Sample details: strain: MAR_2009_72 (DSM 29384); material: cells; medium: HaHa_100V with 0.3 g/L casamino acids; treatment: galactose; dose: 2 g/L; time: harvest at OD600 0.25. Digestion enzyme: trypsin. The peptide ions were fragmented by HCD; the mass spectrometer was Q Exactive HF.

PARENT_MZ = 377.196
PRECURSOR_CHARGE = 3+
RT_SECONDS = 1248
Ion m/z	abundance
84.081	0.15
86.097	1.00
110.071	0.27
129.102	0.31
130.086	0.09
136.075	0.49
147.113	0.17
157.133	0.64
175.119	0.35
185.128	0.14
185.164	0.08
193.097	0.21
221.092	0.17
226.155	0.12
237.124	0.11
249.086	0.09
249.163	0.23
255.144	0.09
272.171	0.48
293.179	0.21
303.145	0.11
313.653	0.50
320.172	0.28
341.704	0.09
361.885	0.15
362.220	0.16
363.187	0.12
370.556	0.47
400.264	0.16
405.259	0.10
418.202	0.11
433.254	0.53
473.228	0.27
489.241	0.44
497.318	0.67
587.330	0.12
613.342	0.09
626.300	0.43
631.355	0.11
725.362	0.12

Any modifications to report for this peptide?
Modifications to report: none.

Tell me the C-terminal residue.
Arginine [R].

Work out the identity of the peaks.
175.119 is y1, 418.202 is y3, 489.241 is y4, 626.300 is y5, 313.653 is y5++, 725.362 is y6, 363.187 is y6++, 473.228 is y8++, 185.128 is b2, 157.133 is a2, 193.097 is GY-CO internal, 221.092 is GY internal, 86.097 is immonium L/I, 110.071 is immonium H, 136.075 is immonium Y

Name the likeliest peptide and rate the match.
ALGYVHAQDR
Chance of being right: 99%
Could also be: -
Likely co-fragmented peptide: YRIPTPKPR, charge 3, m/z 376.56; its peaks: 272.171 is y2, 320.172 is b2, 400.264 is y3, 433.254 is b3, 497.318 is y4, 631.355 is b5